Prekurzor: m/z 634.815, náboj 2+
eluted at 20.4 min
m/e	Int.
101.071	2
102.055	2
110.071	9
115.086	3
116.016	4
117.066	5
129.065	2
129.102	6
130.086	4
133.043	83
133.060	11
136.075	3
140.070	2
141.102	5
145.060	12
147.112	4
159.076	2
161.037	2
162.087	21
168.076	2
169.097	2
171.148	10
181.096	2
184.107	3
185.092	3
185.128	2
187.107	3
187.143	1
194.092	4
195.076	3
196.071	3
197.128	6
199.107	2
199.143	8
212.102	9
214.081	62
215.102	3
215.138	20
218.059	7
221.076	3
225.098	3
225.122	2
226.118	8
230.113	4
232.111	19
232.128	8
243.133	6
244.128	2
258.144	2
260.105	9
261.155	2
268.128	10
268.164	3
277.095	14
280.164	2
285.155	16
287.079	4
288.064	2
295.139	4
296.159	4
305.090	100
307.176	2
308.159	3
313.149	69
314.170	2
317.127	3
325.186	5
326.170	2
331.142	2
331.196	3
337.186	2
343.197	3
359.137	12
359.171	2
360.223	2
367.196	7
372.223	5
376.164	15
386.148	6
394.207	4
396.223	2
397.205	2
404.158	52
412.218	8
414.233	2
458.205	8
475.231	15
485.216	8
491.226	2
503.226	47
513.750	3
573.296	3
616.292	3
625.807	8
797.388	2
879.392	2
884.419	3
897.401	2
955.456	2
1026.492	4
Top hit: ELAASSHSNPQK
Certainty: 90%
Mods: none
Monoisotopic mass: 1267.6157 Da
Share of listed intensity explained: 12%
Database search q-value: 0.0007
Observed mass: 1267.615 Da
Residues the ladder does not order: E1-L2, S6-H7, S8-N9, P10-Q11
Peak annotations: 147.112 is y1 +K, 372.223 is y3 +PQ, 573.296 is y5 +SN, 797.388 is y7 +SH, 884.419 is y8 +S, 955.456 is y9 +A, 1026.492 is y10 +A, 513.750 is y10^2, 243.133 is b2 +EL, 314.170 is b3 +A, 897.401 is b9, 129.102 is y1-H2O, 130.086 is y1-NH3, 258.144 is y2-NH3, 225.122 is b2-H2O, 296.159 is b3-H2O, 367.196 is b4-H2O, 879.392 is b9-H2O, 102.055 is a1, 215.138 is a2, 625.807 is prec-H2O^2, 101.071 is imm. Q, 110.071 is imm. H

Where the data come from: Sample origin: Brugia malayi. Recorded for this sample: material: microfilariae; time: microfilariae; treatment: PNGase F deglycosylation in 18O water; extract: total tryptic peptides (no enrichment). Proteins were cut into peptides with trypsin. Acquisition details: instrument Q Exactive, fragmentation HCD.